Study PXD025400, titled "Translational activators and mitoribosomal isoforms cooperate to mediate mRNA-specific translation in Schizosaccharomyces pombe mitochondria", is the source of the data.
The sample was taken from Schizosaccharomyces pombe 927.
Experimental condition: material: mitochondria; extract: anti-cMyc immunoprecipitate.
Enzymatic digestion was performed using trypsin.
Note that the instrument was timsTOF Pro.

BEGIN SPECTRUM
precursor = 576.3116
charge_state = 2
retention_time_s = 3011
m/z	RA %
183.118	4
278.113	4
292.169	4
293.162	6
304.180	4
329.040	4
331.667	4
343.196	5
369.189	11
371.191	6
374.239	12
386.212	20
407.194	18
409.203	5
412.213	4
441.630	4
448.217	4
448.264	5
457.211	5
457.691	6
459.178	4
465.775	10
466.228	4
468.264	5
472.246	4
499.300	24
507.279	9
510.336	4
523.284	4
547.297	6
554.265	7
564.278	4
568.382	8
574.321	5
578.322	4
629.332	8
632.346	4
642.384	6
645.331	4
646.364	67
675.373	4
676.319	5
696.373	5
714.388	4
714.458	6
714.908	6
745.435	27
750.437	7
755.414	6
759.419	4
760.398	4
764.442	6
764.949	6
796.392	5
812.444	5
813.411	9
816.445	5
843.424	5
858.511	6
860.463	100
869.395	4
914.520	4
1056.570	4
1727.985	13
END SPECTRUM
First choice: YKDVFLPNR (99%)
Formula: C54H82N14O14 | Explained intensity: 50% | Cleavages seen: 5 of 8 | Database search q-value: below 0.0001 | From protein: Diacylglycerol O-acyltransferase 1 (dga1, O74850) | Residues: 329-337 | Species: Schizosaccharomyces pombe | Neutral mass: 1150.609 Da
Identified fragments:
| m/z | ion |
|---|---|
| 292.169 | b2 |
| 343.196 | KDV internal |
| 369.189 | y3-NH3 |
| 386.212 | y3 |
| 407.194 | b3 |
| 499.300 | y4 |
| 629.332 | y5-NH3 |
| 646.364 | y5 |
| 745.435 | y6 |
| 843.424 | y7-NH3 |
| 860.463 | y7 |